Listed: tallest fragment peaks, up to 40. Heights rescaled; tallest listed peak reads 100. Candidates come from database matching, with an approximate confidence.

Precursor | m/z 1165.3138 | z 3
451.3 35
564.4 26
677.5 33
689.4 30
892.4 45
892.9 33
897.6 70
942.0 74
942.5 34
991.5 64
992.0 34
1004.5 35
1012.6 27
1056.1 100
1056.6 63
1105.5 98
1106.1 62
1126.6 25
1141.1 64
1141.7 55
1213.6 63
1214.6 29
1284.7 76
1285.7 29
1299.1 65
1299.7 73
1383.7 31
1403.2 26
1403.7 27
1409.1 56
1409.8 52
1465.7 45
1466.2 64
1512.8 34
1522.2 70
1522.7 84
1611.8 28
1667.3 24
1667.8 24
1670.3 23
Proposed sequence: (tmtpro)-VGLDAEDK(tmtpro)EAFVVEVASNDGYLLK(tmtpro) [0.99]
Mods: a TMTpro tag on the N-terminus, a TMTpro tag on K8 and a TMTpro tag on K24 | Theoretical neutral mass: 3492.9174 Da | Share of listed intensity explained: 68% | Bond coverage: 14 of 23 | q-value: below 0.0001 | Taxon: Streptomyces formicae
Annotation: 451.3 (y1); 564.4 (y2); 677.5 (y3); 897.6 (y5); 1012.6 (y6); 1126.6 (y7); 1213.6 (y8); 1284.7 (y9); 1383.7 (y10); 1512.8 (y11); 1611.8 (y12); 1403.7 (y20++); 689.4 (b4); 1004.5 (b7); 892.4 (b11++); 942.0 (b12++); 991.5 (b13++); 1056.1 (b14++); 1105.5 (b15++); 1141.1 (b16++); 1299.7 (b19++); 1409.1 (b21++); 1466.2 (b22++); 1522.7 (b23++); 1214.6 (y8 isotope); 1285.7 (y9 isotope)

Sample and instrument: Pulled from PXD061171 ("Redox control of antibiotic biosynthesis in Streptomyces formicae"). The sample was prepared from Streptomyces formicae. Cleavage enzyme: trypsin. Peptides were fragmented with CID and the spectra were recorded on Orbitrap Eclipse. Expect fragment mass errors of up to 0.5 m/z.